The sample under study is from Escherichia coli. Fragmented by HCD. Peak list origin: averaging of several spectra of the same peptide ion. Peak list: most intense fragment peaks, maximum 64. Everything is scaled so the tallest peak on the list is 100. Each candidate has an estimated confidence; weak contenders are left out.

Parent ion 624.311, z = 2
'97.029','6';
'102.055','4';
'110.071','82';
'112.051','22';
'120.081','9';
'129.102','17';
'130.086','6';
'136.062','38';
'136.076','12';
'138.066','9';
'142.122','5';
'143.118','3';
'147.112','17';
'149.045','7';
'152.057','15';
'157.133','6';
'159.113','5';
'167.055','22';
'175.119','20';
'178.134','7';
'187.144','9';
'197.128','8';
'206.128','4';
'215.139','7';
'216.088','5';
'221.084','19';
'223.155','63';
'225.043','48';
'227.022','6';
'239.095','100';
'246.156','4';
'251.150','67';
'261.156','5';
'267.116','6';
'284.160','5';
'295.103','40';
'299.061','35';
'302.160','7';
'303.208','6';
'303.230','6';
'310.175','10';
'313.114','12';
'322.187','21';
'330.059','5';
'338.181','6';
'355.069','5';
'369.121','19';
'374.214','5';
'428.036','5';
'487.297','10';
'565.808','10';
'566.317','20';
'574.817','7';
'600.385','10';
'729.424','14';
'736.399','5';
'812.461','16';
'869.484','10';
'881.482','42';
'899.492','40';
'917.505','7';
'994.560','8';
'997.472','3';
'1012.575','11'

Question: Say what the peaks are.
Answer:
- E immonium, 102.055
- H immonium, 110.071
- y1, 175.119
- a2, 223.155
- y2, 246.156
- b2, 251.150
- b3, 338.181
- y3, 374.214
- y4, 487.297
- y5, 600.385
- y6, 729.424
- y7-H3PO4, 812.461
- y8-H3PO4, 899.492
- y8, 997.472
- y9-H3PO4, 1012.575

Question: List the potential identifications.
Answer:
1) HLST(ph)EIIQAR, 0.95

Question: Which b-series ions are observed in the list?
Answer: b2 and b3.

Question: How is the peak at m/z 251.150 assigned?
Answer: The m/z 251.150 peak is b2, meaning the first 2 residues (HL), charge 1+.